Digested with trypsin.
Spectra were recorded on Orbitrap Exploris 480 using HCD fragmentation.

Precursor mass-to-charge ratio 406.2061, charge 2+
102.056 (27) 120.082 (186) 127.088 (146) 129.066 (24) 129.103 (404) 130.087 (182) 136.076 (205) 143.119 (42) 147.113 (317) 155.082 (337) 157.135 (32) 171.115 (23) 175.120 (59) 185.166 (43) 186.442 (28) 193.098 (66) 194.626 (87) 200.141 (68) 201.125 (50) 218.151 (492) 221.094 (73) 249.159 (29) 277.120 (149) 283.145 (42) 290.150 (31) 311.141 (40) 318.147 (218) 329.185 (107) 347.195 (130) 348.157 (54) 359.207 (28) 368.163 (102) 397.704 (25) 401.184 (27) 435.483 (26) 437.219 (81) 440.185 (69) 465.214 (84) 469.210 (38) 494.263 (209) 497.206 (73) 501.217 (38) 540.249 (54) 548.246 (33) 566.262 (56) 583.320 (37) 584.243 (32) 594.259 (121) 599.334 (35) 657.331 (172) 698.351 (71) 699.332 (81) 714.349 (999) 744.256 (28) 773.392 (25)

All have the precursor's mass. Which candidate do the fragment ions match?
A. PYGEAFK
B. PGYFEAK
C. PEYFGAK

Choice B, PGYFEAK.

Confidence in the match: 0.99
Interpreted peaks: 102.056 E immonium, 120.082 F immonium, 127.088 a2, 129.103 y1-H2O, 130.087 y1-NH3, 136.076 Y immonium, 147.113 y1, 155.082 b2, 193.098 int(GY-CO), 200.141 y2-H2O, 201.125 y2-NH3, 218.151 y2, 221.094 int(GY), 277.120 int(FE), 283.145 int(YF-CO), 290.150 a3, 311.141 int(YF), 318.147 b3, 329.185 y3-H2O, 347.195 y3, 348.157 int(FEA), 368.163 int(GYF), 437.219 a4, 440.185 int(YFE), 465.214 b4, 494.263 y4, 497.206 int(GYFE), 566.262 a5, 594.259 b5, 657.331 y5, 714.349 y6